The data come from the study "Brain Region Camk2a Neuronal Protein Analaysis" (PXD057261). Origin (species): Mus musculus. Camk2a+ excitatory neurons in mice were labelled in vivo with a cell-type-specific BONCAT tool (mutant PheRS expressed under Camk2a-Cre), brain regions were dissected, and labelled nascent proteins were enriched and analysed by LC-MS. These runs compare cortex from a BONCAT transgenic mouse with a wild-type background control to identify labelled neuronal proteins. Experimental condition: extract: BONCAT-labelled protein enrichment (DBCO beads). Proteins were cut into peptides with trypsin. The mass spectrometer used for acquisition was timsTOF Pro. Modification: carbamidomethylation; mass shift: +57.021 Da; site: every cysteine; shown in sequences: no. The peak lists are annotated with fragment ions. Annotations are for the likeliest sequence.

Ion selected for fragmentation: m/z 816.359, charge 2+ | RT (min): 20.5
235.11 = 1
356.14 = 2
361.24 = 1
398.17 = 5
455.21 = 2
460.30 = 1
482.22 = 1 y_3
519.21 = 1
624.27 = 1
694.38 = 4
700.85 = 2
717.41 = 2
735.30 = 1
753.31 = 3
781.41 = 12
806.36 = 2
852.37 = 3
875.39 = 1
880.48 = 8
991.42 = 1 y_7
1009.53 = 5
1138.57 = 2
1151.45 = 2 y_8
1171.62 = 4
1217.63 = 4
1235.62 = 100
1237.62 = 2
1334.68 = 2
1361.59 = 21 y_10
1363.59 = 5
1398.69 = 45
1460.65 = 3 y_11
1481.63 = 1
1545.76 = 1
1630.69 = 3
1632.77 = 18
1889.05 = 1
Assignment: GNVPLCSYCVFCR - 0.90
Modified residues: only the fixed ones
Elemental formula: C69H106N20O20S3
Calculated monoisotopic mass: 1630.7054 Da
Backbone bonds with an ion: 5 of 12
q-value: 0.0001
Likely co-fragmented peptide: SFYPEEVSSM[Oxidation]VLTK (2+), giving 235.11 b_2, 361.24 y_3, 398.17 b_3, 624.27 b_5, 753.31 b_6, 880.48 y_8, 1009.53 y_9, 1138.57 y_10, 1235.62 y_11, 1398.69 y_12, 1545.76 y_13